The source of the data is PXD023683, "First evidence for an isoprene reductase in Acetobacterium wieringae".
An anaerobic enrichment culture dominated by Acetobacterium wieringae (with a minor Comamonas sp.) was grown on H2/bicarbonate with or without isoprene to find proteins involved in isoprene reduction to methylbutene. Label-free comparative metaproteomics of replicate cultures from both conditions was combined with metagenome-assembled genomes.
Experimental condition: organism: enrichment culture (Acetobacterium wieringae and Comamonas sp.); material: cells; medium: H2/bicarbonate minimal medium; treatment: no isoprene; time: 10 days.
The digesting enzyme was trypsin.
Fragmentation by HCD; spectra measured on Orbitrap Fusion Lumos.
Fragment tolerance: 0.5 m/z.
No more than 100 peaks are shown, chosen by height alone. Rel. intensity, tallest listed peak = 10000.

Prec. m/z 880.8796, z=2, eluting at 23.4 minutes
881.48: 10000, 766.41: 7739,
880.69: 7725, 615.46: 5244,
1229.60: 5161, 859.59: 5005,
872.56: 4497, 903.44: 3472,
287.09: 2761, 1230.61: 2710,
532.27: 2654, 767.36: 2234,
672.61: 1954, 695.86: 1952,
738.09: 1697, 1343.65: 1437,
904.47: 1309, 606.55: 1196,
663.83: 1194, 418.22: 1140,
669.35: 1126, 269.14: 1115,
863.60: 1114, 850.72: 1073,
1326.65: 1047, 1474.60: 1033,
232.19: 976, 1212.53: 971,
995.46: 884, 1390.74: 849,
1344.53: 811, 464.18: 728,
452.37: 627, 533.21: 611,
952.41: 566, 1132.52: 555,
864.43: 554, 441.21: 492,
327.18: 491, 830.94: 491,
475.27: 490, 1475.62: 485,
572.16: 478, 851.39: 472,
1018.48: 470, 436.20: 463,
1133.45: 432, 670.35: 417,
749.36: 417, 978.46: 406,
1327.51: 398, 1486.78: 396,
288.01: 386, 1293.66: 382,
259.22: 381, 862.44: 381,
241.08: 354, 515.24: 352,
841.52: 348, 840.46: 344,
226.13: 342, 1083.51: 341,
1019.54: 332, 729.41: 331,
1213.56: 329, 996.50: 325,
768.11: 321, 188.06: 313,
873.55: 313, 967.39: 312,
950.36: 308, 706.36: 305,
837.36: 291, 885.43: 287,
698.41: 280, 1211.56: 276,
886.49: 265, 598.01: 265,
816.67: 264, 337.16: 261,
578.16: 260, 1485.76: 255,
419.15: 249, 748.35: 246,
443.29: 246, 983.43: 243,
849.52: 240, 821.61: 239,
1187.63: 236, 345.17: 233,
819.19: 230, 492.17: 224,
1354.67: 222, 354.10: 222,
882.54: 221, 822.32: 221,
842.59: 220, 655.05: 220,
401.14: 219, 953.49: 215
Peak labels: b2 = 188.06 | y2 = 232.19 | a3 = 259.22 | b3-H2O = 269.14 | b3 = 287.09 | b4 or y4 = 418.22 | y9(2+) = 452.37 | y5 = 475.27 | b5 or y6 = 532.27 | y12-H2O(2+) or b11-H2O(2+) = 606.55 | y12(2+) or b11(2+) = 615.46 | y7 = 669.35 | y7+i = 670.35 | y13(2+) or b13(2+) = 672.61 | y14(2+) = 738.09 | y8-H2O = 748.35 | y8-NH3 = 749.36 | y8 = 766.41 | y8+i = 767.36 | y16(2+) = 830.94 | b8-H2O = 840.46 | y9-H2O = 885.43 | y9 = 903.44 | y9+i = 904.47 | b9-NH3 = 978.46 | b9 = 995.46 | b9+i = 996.50 | y10 = 1018.48 | y10+i = 1019.54 | y11 = 1132.52 | y11+i = 1133.45 | b11-NH3 or y12-NH3 = 1212.53 | y12 = 1229.60 | y12+i = 1230.61 | y13-NH3 or b13-NH3 = 1326.65 | y13 = 1343.65 | y13+i = 1344.53 | y14 = 1474.60 | y14+i = 1475.62
Candidate sequences:
- (carb)-GSVMNPNDHPHGGGEGR	80%
Measured neutral mass: 1759.745 Da